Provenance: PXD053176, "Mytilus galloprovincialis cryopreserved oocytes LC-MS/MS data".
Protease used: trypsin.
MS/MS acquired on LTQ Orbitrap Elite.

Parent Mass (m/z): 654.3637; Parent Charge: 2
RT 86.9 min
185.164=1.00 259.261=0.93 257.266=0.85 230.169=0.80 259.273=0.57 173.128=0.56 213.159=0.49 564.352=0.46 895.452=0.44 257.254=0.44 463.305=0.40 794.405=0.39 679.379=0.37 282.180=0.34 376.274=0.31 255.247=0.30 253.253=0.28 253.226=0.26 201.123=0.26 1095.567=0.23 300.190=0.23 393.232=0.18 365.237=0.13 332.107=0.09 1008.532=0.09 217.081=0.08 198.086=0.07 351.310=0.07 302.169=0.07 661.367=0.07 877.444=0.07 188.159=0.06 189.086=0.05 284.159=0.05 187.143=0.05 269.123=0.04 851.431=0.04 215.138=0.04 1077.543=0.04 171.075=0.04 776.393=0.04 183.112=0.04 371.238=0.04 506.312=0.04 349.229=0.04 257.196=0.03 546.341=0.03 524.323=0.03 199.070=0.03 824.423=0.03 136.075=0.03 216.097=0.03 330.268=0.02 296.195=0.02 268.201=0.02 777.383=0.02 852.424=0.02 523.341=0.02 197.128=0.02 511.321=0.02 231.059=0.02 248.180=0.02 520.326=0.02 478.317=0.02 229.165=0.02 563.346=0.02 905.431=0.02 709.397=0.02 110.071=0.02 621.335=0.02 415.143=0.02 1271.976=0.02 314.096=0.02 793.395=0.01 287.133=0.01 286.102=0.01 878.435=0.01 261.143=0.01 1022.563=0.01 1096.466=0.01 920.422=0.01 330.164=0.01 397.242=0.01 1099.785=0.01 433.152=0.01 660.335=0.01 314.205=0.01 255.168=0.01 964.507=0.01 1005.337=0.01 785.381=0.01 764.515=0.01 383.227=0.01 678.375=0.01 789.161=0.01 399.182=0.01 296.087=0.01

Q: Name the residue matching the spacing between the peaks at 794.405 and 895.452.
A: The residue matching the gap of 101.047 is threonine (T), residue mass 101.048.

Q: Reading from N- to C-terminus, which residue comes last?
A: Lysine (K)

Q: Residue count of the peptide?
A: 10 residues in total.

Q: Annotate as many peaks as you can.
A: 171.075 internal-TS-H2O; 173.128 internal-IS-CO; 183.112 internal-IS-H2O; 185.164 a2; 187.143 internal-LT-CO; 189.086 internal-TS; 197.128 internal-LT-H2O; 199.070 internal-TD-H2O; 201.123 internal-IS; 213.159 b2; 215.138 internal-LT; 217.081 internal-TD; 230.169 intact tag; 231.059 internal-DD; 282.180 b3-H2O; 284.159 internal-SLT-H2O; 296.195 internal-ISL-H2O; 300.190 b3; 302.169 internal-SLT; 314.096 internal-TDD-H2O; 314.205 internal-ISL; 330.164 internal-LTD; 332.107 internal-TDD; 376.274 y1; 433.152 internal-TDDT; 463.305 y2; 546.341 y3-H2O; 564.352 y3; 661.367 y4-H2O; 679.379 y4; 776.393 y5-H2O; 777.383 y5-NH3; 794.405 y5; 877.444 y6-H2O; 895.452 y6; 1008.532 y7; 1095.567 y8

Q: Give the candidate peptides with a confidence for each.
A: VISLTDDTSK[TMT6plex]
Posterior probability: 0.99

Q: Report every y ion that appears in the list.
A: y1, y2, y3, y4, y5, y6, y7 and y8.